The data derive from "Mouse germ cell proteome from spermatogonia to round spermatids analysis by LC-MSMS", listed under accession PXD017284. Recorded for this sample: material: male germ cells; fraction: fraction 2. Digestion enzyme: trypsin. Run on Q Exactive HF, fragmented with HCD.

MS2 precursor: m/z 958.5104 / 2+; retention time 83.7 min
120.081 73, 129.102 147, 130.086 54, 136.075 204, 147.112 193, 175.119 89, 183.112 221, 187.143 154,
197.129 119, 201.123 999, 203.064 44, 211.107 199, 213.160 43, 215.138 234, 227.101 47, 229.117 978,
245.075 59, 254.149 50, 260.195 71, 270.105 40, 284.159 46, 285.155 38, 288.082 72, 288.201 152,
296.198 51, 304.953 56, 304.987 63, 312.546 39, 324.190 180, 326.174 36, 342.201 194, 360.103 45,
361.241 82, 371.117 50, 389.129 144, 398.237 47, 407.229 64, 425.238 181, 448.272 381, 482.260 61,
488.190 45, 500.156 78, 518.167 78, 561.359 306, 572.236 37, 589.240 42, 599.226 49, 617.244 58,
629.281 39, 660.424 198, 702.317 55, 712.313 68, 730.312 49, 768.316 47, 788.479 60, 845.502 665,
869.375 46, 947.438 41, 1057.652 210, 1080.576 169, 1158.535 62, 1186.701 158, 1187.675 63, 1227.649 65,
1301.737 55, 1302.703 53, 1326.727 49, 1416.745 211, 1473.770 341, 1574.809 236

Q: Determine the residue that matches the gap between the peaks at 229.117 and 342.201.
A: The observed gap, 113.084, agrees with the residue mass of leucine or isoleucine (L/I), 113.084.

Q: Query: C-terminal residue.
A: Lysine [K].

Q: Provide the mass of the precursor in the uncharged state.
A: That works out to 1915.006 Da: (m/z − 1.00728) × 2.

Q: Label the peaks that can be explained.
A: y1-H2O at 129.10; y1-NH3 at 130.09; y1 at 147.11; int LT-CO at 187.14; a2 at 201.12; b2-H2O at 211.11; int VL at 213.16; int LT at 215.14; b2 at 229.12; int DE at 245.08; y2 at 260.20; int GQV at 285.16; int GN(+0.98)D at 288.08; b3-H2O at 324.19; b3 at 342.20; int N(+0.98)DE at 360.10; y3 at 361.24; int TGN(+0.98)D at 389.13; int VIGQ at 398.24; b4-H2O at 425.24; y4 at 448.27; b5-H2O at 482.26; y5 at 561.36; y6 at 660.42; b7-H2O at 712.31; b7 at 730.31; y7 at 788.48; y8 at 845.50; y10 at 1057.65; y11 at 1186.70; y12 at 1301.74; y13 at 1416.75; y14 at 1473.77; y15 at 1574.81

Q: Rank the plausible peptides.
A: EVLTGN(+0.98)DEVIGQVLSTLK - 0.90

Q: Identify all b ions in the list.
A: b2, b3 and b7.

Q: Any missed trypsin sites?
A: Zero.